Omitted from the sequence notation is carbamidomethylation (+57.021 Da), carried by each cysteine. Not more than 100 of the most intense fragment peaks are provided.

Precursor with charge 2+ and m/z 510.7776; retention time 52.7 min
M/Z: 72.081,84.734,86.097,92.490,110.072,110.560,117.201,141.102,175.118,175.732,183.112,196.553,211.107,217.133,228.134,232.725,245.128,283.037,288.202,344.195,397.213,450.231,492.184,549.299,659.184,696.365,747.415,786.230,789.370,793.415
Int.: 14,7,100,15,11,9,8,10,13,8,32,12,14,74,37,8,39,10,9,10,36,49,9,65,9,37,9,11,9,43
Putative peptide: LNPFVTSSR [confident, 99%]
Calculated mass: 1019.5400 Da | Backbone bonds with an ion: 5 of 8 | Observed mass: 1019.541 Da
Annotated peaks: 86.097 = Imm-L/I; 217.133 = PF-CO internal; 549.299 = y5; 450.231 = y4; 793.415 = y7; 245.128 = PF internal; 696.365 = y6; 228.134 = b2; 397.213 = y7++; 72.081 = Imm-V; 211.107 = b2-NH3; 175.118 = y1; 344.195 = PFV internal

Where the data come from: Organism: Sparus aurata. Liver proteins extracted in urea/thiourea/CHAPS, cleaned up, SP3 digestion with Trypsin/LysC; 500 ng peptides on nanoLC (50 cm C18 EASY-Spray) coupled to Q Exactive, positive-mode DDA top-10 HCD, label-free. Experimental condition: material: liver; trial: overcrowding; time: 54 days. Peptides were generated by digestion with trypsin. These spectra were measured on Q Exactive.